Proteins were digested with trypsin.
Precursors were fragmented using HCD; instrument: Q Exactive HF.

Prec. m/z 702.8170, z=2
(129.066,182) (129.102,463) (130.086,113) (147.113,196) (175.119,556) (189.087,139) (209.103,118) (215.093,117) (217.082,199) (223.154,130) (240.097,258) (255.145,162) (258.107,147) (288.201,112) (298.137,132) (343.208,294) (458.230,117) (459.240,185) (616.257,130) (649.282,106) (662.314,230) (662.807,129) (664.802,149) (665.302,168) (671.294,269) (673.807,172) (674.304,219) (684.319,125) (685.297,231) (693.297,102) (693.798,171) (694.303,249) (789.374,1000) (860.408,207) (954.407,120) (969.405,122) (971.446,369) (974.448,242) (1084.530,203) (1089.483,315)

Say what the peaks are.
ion	m/z
y1	175.119
y7	789.374
y8	860.408
y9	974.448
y10	1089.483
b2	217.082
b6	616.257
y6-18	674.304
b3-18	298.137
a2	189.087
p-17(2+)	694.303

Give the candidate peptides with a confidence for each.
{"DTVDNAPETASER": "99%"}